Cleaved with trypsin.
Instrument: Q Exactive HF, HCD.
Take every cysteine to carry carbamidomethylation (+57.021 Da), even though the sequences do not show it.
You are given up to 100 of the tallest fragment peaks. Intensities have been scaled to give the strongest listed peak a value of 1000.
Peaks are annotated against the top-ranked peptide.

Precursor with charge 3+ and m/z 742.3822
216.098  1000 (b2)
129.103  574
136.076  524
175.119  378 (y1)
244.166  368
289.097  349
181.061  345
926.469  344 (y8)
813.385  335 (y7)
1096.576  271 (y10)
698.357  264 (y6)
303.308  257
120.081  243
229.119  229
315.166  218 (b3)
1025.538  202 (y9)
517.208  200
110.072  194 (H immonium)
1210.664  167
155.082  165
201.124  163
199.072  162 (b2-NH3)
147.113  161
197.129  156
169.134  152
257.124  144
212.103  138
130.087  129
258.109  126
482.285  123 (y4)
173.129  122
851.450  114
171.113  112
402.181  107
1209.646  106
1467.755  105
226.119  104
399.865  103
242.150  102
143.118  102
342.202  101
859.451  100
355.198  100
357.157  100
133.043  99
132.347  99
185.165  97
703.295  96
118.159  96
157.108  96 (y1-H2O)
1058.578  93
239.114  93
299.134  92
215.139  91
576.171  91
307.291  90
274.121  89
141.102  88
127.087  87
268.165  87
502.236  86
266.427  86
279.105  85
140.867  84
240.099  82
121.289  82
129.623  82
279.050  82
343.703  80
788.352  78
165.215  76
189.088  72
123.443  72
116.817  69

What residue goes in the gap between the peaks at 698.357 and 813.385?
Subtraction gives 115.028, which matches the residue mass of aspartate (D) (115.027).

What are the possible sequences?
1. SQVTSQQQELAVLDSELGHR, probability 99%

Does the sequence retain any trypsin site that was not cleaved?
No site was missed.

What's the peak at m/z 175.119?
m/z 175.119 = y1; the last residue (R), charge 1+.

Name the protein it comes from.
Centriolin (Cntrl, A2AL36), residues 1590 to 1609.

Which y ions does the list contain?
y1, y4, y6, y7, y8, y9 and y10.